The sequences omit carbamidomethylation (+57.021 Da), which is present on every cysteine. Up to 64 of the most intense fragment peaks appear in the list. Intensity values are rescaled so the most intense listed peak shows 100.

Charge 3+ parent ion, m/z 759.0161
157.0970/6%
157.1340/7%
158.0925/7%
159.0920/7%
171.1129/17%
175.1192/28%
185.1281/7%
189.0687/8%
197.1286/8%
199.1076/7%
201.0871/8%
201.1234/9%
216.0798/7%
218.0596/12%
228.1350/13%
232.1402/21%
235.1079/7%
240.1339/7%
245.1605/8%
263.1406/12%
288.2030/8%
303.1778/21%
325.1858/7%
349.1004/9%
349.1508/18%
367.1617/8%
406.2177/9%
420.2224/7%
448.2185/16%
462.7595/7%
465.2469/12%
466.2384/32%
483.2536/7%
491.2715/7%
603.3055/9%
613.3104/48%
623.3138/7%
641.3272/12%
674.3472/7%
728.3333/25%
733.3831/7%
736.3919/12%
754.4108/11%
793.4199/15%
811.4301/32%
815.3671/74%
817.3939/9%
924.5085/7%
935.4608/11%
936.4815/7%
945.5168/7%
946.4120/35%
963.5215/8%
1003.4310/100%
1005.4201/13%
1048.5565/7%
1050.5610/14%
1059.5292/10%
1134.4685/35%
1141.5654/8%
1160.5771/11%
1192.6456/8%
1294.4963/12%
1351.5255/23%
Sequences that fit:
* QGPTVSALGLGCMGMSDFYAGR, very strong, 99%
Modified residues: only the fixed ones
Elemental formula: C96H151N27O31S3
Precursor error: +1.5 ppm
From protein: Oxidoreductase, aldo/keto reductase family (MXAN_0303, Q1DFJ0)
Protein's organism: Myxococcus xanthus
Neutral mass: 2274.026 Da
Order not shown by the fragments: Q1-V5, S6-A7
Identified fragments: 175.1192: y1 +R; 232.1402: y2 +G; 303.1778: y3 +A; 466.2384: y4 +Y; 613.3104: y5 +F; 728.3333: y6 +D; 815.3671: y7 +S; 946.4120: y8 +M; 1003.4310: y9 +G; 1134.4685: y10 +M; 1294.4963: y11 +C; 1351.5255: y12 +G; 483.2536: b5; 641.3272: b7 +SA; 754.4108: b8 +L; 811.4301: b9 +G; 924.5085: b10 +L; 1141.5654: b12 +GC; 367.1617: b4-NH3; 465.2469: b5-H2O; 623.3138: b7-H2O; 736.3919: b8-H2O; 793.4199: b9-H2O; 963.5215: b11-H2O; 158.0925: a2; 157.1340: int. AL-CO; 171.1129: int. LG; 185.1281: int. AL; 189.0687: int. MG; 199.1076: int. PT; 201.1234: int. TV; 218.0596: int. GC; 228.1350: int. GLG; 235.1079: int. YA; 349.1004: int. GCM

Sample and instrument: Species sampled: Myxococcus xanthus DK 1622. Conditions of this sample: strain: DK1622 derivative. For digestion, trypsin was used. Recorded on Q Exactive.